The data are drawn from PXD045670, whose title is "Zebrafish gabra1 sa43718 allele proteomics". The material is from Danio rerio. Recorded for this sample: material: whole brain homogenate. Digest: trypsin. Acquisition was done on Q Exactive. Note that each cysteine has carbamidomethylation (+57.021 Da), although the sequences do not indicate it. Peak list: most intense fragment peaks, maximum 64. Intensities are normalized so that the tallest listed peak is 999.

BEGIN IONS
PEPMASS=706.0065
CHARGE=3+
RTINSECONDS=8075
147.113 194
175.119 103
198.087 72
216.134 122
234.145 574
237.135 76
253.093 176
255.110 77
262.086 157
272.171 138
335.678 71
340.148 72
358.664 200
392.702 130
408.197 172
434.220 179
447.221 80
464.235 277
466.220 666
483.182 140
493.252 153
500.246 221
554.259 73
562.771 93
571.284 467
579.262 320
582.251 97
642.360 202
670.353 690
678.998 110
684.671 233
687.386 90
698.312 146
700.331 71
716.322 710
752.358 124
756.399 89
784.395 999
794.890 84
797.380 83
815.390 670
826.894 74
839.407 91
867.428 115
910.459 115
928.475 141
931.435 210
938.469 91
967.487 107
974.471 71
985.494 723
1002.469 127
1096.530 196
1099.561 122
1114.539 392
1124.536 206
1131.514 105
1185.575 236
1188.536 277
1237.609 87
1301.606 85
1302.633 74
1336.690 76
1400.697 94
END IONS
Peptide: DRVEAVNM[+15.9949]AEGIVHDTESK (0.99)
Formula: C86H142N26O34S
Mass error: +3.5 ppm
Intensity explained: 88%
Bonds covered: 14 of 18
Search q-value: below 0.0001
From protein: Stress-70 protein, mitochondrial (hspa9, Q5XJ12)
Position in protein: 580-598
Taxon: Danio rerio
Precursor neutral mass: 2114.998 Da
Order not fixed by the main ion series: D1-E4, T16-E17
Fragment assignments: 784.395 b7, 985.494 y9, 716.322 y6, 670.353 b6, 815.390 y7, 466.220 b8(2+), 234.145 y2, 571.284 b5, 1114.539 y10, 579.262 y5, 464.235 y4, 1188.536 b11, 1185.575 y11, 684.671 p-CH4SO(3+), 500.246 b4, 931.435 b8, 1124.536 b11-CH4SO, 642.360 a6, 358.664 y6(2+), 1096.530 y10-H2O, 147.113 y1, 253.093 int HD, 408.197 y7(2+), 262.086 int NM[+15.9949], 493.252 y9(2+), 698.312 y6-H2O, 928.475 y8, 483.182 int HDTE, 392.702 b7(2+), 1002.469 b9, 216.134 y2-H2O, 867.428 b8-CH4SO, 910.459 y8-H2O, 967.487 y9-H2O, 1131.514 b10, 1400.697 b13, 938.469 b9-CH4SO, 756.399 a7, 1301.606 b12, 797.380 y7-H2O, 255.110 b2-NH3, 237.135 int VH, 1336.690 b13-CH4SO, 826.894 b15(2+), 554.259 b5-NH3, 335.678 b6(2+), 700.331 p-NH3(3+), 974.471 a9